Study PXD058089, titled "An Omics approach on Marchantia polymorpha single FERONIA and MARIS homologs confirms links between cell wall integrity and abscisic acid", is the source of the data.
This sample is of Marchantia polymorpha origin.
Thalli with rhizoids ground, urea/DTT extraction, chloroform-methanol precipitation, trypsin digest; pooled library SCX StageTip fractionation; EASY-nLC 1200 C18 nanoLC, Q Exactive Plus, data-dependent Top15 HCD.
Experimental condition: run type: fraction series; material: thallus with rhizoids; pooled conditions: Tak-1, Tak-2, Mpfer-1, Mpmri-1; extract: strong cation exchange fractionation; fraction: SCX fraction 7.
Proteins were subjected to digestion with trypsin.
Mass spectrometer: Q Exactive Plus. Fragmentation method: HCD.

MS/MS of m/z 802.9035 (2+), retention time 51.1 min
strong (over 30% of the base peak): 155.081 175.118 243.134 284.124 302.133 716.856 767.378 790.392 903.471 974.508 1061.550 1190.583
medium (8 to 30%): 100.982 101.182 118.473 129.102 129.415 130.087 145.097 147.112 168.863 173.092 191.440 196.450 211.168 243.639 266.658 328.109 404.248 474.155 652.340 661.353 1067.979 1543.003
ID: ATELESALEQEKEK, high, 99%
PTMs: none | Theoretical neutral mass: 1603.7941 Da | Error: -1.0 ppm | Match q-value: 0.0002 | From protein: Uncharacterized protein (AXG93_2189s1310, A0A176WQV7) | Neutral mass: 1603.792 Da
Fragment annotation: 129.102 [y1-H2O+] | 130.087 [y1-NH3+] | 145.097 [a2+] | 147.112 [y1+] | 155.081 [b2-H2O+] | 173.092 [b2+] | 243.134 [EL internal] | 284.124 [b3-H2O+] | 302.133 [b3+] | 404.248 [y3+] | 652.340 [y11++] | 661.353 [y5+] | 716.856 [y12++] | 767.378 [y13++] | 790.392 [y6+] | 903.471 [y7+] | 974.508 [y8+] | 1061.550 [y9+] | 1190.583 [y10+]